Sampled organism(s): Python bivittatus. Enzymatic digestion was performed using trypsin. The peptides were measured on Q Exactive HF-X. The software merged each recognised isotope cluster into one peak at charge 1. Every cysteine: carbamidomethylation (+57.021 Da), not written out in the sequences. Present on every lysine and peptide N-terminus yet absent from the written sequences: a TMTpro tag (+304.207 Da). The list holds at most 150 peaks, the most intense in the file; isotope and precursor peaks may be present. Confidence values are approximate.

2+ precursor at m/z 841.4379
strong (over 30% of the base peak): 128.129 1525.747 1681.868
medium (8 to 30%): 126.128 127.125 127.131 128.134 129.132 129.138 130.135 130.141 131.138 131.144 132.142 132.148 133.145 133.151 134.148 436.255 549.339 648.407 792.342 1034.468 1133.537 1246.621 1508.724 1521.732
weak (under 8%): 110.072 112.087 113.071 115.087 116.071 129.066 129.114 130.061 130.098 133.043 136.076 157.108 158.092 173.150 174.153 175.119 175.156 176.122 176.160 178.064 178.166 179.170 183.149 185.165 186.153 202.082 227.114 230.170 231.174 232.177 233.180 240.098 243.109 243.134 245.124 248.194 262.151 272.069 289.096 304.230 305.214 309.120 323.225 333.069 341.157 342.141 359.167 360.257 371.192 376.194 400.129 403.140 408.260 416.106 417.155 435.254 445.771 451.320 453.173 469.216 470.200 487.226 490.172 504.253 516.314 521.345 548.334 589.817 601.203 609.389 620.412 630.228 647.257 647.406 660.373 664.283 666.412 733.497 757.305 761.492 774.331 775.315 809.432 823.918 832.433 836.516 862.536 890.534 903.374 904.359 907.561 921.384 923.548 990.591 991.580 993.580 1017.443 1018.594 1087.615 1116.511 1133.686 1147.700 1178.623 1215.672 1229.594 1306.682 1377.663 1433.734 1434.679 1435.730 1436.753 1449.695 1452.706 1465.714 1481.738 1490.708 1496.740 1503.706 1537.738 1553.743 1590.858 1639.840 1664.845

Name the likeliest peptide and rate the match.
MLVIEQCQNSR
Probability: 99%

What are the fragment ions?
y1 = 175.119 | y2 = 262.151 | y3 = 376.194 | y4 = 504.253 | y5 = 664.283 | y6 = 792.342 | y7 = 921.384 | y8 = 1034.468 | y9 = 1133.537 | y10 = 1246.621 | b1 = 436.255 | b2 = 549.339 | b3 = 648.407 | b4 = 761.492 | b5 = 890.534 | b6 = 1018.594 | b7 = 1178.623 | b8 = 1306.682 | y1-H2O = 157.108 | y1-NH3 = 158.092 | y2-NH3 = 245.124 | y3-NH3 = 359.167 | y4-NH3 = 487.226 | y5-NH3 = 647.257 | y6-H2O = 774.331 | y6-NH3 = 775.315 | y7-H2O = 903.374 | y7-NH3 = 904.359 | y8-NH3 = 1017.443 | y9-NH3 = 1116.511 | y10-NH3 = 1229.594 | a1 = 408.260 | a2 = 521.345 | a3 = 620.412 | a4 = 733.497 | a5 = 862.536 | a6 = 990.591 | parent-H2O 2+ = 832.433 | parent = 1681.868 | internal-IEQ = 371.192 | internal-CQN = 403.140 | internal-QCQ = 417.155 | internal-CQNS = 490.172 | immonium R-NH3 = 112.087 | immonium R = 129.114 | immonium C(cam) = 133.043 | intact tag = 305.214 | reporter = 126.128 | reporter = 127.125 | reporter = 127.131 | reporter = 128.129 | reporter = 128.134 | reporter = 129.132 | reporter = 129.138 | reporter = 130.135 | reporter = 130.141 | reporter = 131.138 | reporter = 131.144 | reporter = 132.142 | reporter = 132.148 | reporter = 133.145 | reporter = 133.151 | reporter = 134.148 | y1 13C = 176.122

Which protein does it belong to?
T-complex protein 1 subunit epsilon (CCT5, A0A9F2N5K7), residues 371 to 381.

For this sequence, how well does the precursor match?
The calculated m/z equals 841.4379; accordingly, the error equals 0.0 ppm.